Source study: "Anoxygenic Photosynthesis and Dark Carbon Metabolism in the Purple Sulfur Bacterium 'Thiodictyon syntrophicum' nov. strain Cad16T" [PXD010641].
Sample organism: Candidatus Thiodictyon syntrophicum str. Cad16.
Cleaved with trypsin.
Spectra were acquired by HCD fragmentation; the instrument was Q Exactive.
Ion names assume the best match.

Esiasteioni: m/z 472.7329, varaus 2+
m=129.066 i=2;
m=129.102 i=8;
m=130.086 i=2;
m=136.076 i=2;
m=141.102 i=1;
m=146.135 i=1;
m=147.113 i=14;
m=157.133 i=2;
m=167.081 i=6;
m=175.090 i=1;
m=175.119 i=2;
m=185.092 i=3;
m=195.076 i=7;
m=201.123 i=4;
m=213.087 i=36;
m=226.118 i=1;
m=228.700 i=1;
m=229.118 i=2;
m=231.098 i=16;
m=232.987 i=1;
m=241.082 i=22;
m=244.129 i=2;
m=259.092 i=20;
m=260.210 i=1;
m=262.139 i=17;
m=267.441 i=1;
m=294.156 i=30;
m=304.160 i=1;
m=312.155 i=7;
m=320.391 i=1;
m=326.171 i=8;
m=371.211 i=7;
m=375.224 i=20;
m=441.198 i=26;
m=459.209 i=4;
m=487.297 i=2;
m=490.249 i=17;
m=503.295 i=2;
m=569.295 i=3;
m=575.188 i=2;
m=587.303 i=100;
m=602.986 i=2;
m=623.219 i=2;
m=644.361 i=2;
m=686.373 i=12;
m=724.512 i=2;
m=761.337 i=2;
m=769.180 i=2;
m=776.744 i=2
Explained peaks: 129.102 -> y1-H2O | 130.086 -> y1-NH3 | 147.113 -> y1 | 185.092 -> int. PD-CO | 201.123 -> int. EV-CO | 213.087 -> int. PD | 229.118 -> int. EV | 231.098 -> a2 | 241.082 -> b2-H2O | 244.129 -> y2-H2O | 259.092 -> b2 | 262.139 -> y2 | 294.156 -> y5^2 | 312.155 -> int. VPD | 326.171 -> int. EVP | 375.224 -> y3 | 441.198 -> int. EVPD | 490.249 -> y4 | 569.295 -> y5-H2O | 587.303 -> y5 | 686.373 -> y6
Candidates:
1. EEVPDLDK (99%)
Molecular formula: C40H65N9O17 | Theoretical neutral mass: 943.4498 Da | Error: +1.5 ppm | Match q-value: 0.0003 | Protein: peptidylprolyl isomerase (THSYN_23070, A0A2K8UH35) | Location: 110-117 | Species: Candidatus Thiodictyon | Order not fixed by the main ion series: none